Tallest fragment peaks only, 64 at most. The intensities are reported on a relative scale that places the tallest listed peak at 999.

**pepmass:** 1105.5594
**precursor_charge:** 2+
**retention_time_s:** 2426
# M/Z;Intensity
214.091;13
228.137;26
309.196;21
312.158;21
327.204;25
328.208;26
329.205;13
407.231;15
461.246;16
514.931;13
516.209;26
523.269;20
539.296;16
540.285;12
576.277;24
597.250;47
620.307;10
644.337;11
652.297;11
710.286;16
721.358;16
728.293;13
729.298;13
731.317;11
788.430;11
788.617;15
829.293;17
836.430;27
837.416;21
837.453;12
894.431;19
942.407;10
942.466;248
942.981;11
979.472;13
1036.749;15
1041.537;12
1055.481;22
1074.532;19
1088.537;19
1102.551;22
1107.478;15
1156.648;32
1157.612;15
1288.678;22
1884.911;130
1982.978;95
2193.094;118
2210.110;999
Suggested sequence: QVVPDPTGEMPGTIVIDTANR
Estimated confidence: 0.90
Elemental formula: C94H156N26O33S | Precursor error: -0.3 ppm | Intensity explained: 67% | From protein: L,D-TPase catalytic domain-containing protein (BruAb1_0586, Q57EH0) | Position in protein: 88-108 | Precursor neutral mass: 2209.104 Da | Order not shown by the fragments: P4-D5, P6-E9, P11-I14, V15-I16, T18-R21
Interpreted peaks: {"228.137": "b2", "309.196": "b3-H2O", "312.158": "int(VPD)", "327.204": "b3", "407.231": "b4-NH3", "461.246": "y4", "576.277": "y5", "644.337": "y12^2+", "788.430": "y7", "836.430": "y16^2+", "942.466": "y18^2+", "1041.537": "y20^2+", "1156.648": "y11", "1982.978": "y19", "2210.110": "p"}

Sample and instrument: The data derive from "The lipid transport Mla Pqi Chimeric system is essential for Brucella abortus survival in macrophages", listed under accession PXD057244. The sample comes from Brucella abortus. Experimental condition: material: cell lysate; extract: Strep-tag affinity pull-down of MpcA (MagStrep XT beads). Proteins were digested with trypsin. Spectra were acquired on timsTOF Pro.